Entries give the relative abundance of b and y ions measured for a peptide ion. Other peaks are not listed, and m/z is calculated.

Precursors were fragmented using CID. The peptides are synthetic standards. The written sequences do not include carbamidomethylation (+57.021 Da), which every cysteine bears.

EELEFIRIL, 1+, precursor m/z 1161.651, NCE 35
372.177 3 b3+
401.287 2 y3+
501.219 5 b4+
514.371 3 y4+
648.288 5 b5+
661.440 42 y5+
761.372 4 b6+
790.482 6 y6+
903.566 100 y7+
917.473 60 b7+
1030.557 31 b8+
1032.609 44 y8+

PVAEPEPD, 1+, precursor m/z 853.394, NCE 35
268.166 2 b3+
360.140 2 y3+
397.208 38 b4+
457.193 78 y4+
494.261 7 b5+
586.235 8 y5+
623.304 100 b6+
657.273 8 y6+
720.356 7 b7+
756.341 2 y7+

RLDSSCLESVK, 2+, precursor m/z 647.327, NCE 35
246.181 12 y2+
270.192 8 b2+
280.145 3 b5++
288.174 2 y5++
333.213 41 y3+
360.161 2 b6++
368.189 5 y6++
385.219 70 b3+
411.705 2 y7++
416.703 5 b7++
455.221 3 y8++
462.256 13 y4+
472.251 16 b4+
481.224 7 b8++
524.740 14 b9++
559.283 11 b5+
574.274 2 b10++
575.340 8 y5+
719.314 56 b6+
735.371 6 y6+
822.403 5 y7+
832.398 51 b7+
909.435 68 y8+
961.441 100 b8+
1024.462 10 y9+
1048.473 63 b9+
1137.546 8 y10+
1147.541 84 b10+

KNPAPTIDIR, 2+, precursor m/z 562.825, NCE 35
175.119 6 y1+
243.145 9 b2+
288.203 88 y2+
357.711 3 y6++
361.713 3 b7++
393.229 3 y7++
403.230 1 y3+
411.235 5 b4+
419.227 2 b8++
441.756 8 y8++
475.769 6 b9++
498.777 30 y9++
516.314 2 y4+
617.362 3 y5+
714.414 33 y6+
722.420 2 b7+
785.452 6 y7+
837.446 100 b8+
882.504 73 y8+
950.531 1 b9+
996.547 22 y9+

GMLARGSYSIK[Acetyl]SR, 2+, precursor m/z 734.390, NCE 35
262.151 3 y2+
293.660 1 b6++
302.153 8 b3+
373.190 3 b4+
398.222 2 y6++
432.257 10 y3+
470.248 2 y8++
529.292 25 b5+
545.341 9 y4+
548.299 6 y9++
583.817 5 y10++
586.313 5 b6+
603.819 5 b11++
632.373 17 y5+
640.359 6 y11++
647.335 3 b12++
673.345 5 b7+
705.880 6 y12++
795.436 17 y6+
836.408 9 b8+
882.468 17 y7+
923.440 11 b9+
939.489 100 y8+
1036.524 35 b10+
1095.591 2 y9+
1206.630 23 b11+
1279.712 3 y11+
1293.662 20 b12+

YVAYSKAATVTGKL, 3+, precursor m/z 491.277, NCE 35
263.139 19 b2+
317.218 2 y3+
334.176 3 b3+
418.266 6 y4+
427.724 1 b8++
478.248 1 b9++
517.334 2 y5+
527.782 2 b10++
569.827 15 y11++
578.306 2 b11++
605.346 100 y12++
618.382 2 y6+
654.880 5 y13++

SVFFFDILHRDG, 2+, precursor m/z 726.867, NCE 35
334.176 11 b3+
347.167 17 y3+
413.214 3 y7++
481.245 9 b4+
484.226 40 y4+
486.749 8 y8++
553.787 7 b9++
560.283 29 y9++
597.310 40 y5+
628.313 8 b5+
631.838 40 b10++
633.817 100 y10++
683.351 42 y11++
689.351 42 b11++
710.394 43 y6+
743.340 4 b6+
825.421 32 y7+
856.424 6 b7+
969.508 7 b8+
972.490 35 y8+
1106.567 13 b9+
1119.558 18 y9+
1266.627 6 y10+

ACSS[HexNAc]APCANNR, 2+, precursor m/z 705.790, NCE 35
232.075 4 b2+
289.162 3 y2+
319.107 3 b3+
403.205 8 y3+
474.242 5 y4+
590.257 1 y9++
609.218 1 b4+
634.273 2 y5+
680.256 5 b5+
731.325 100 y6+
802.362 14 y7+
937.339 1 b7+
1092.474 2 y8+
1179.506 6 y9+

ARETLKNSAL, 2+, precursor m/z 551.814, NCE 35
203.139 4 y2+
228.146 10 b2+
286.164 3 b5++
290.171 3 y3+
323.200 1 y6++
350.211 14 b6++
357.188 10 b3+
404.214 8 y4+
407.233 36 b7++
450.749 38 b8++
458.236 25 b4+
486.267 75 b9++
516.296 3 y9++
532.309 16 y5+
571.320 100 b5+
645.393 6 y6+
699.415 99 b6+
746.441 8 y7+
813.458 25 b7+
875.483 4 y8+
900.490 3 b8+
971.527 3 b9+

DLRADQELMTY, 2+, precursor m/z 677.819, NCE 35
283.129 19 y2+
385.219 2 b3+
414.169 7 y3+
471.238 3 b8++
527.253 2 y4+
536.758 10 b9++
571.283 2 b5+
587.282 100 b10++
656.296 2 y5+
699.342 3 b6+
784.355 1 y6+
828.385 4 b7+
941.469 19 b8+
1072.509 37 b9+
1173.557 5 b10+

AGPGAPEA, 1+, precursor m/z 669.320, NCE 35
283.140 4 b4+
316.150 100 y3+
354.177 50 b5+
387.187 2 y4+
451.230 4 b6+
541.262 61 y6+
580.273 47 b7+
598.283 3 y7+